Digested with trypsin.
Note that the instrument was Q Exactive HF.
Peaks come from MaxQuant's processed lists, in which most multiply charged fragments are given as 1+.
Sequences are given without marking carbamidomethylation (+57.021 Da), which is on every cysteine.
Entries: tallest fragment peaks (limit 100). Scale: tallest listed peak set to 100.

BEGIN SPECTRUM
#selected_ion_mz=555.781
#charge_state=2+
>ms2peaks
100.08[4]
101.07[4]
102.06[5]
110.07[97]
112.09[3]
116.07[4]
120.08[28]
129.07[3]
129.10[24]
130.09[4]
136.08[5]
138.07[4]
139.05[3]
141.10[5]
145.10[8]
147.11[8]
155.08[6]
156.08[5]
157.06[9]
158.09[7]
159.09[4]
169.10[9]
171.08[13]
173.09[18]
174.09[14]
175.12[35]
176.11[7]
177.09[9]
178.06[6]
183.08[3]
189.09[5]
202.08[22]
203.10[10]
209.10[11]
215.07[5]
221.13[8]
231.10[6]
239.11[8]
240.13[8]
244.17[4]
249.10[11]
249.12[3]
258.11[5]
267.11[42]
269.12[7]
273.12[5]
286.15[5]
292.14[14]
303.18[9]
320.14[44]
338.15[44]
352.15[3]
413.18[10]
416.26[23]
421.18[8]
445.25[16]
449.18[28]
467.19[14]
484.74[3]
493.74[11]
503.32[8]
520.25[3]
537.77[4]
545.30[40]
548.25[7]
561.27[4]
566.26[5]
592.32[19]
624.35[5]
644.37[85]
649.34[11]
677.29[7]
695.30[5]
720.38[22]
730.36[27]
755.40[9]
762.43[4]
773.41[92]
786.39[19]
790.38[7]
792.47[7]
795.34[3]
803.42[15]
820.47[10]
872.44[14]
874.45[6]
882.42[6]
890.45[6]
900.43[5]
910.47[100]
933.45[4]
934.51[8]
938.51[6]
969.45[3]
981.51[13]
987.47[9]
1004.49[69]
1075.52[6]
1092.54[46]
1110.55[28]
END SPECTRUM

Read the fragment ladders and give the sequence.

The 2+ precursor ion, m/z 555.781, has neutral mass 1109.547 Da.

y ions, from the C-terminus, starting at water plus a proton (19.018):
y1 175.12: +156.10 = R
y2 303.18: +128.06 = Q
y3 416.26: +113.08 = L/I
y4 545.30: +129.04 = E
y5 644.37: +99.07 = V
y6 773.41: +129.04 = E
y7 910.47: +137.06 = H
y8 981.51: +71.04 = A
Subtracting the last y ion from MH+: 129.04 = E

b fragments, read from the N-terminus, starting with one proton (1.007):
b ion 338.15: +337.14 = a gap (residues unknown)
b ion 467.19: +129.04 = E
b ion 566.26: +99.07 = V
b ion 695.30: +129.04 = E
Last b ion to whole peptide (MH+, less water): 397.24 = a gap (residues unknown)

Matched peptide: EAHEVELQR. Calculated mass: 1109.547 Da. The masses do not tell L from I, so that choice is not read from the ladders.

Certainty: confident
Peak annotations:
mz,ion
101.07,Q immonium
102.06,a1
110.07,H immonium
112.09,R-NH3 immonium
158.09,y1-NH3
173.09,a2
175.12,y1
183.08,b2-H2O
209.10,internal AH
239.11,internal HE-CO
249.10,internal HE-H2O
267.11,internal HE
286.15,y2-NH3
303.18,y2
320.14,b3-H2O
338.15,b3
416.26,y3
449.18,b4-H2O
467.19,b4
545.30,y4
548.25,b5-H2O
566.26,b5
644.37,y5
677.29,b6-H2O
695.30,b6
755.40,y6-H2O
773.41,y6
790.38,b7-H2O
910.47,y7
981.51,y8
1110.55,prec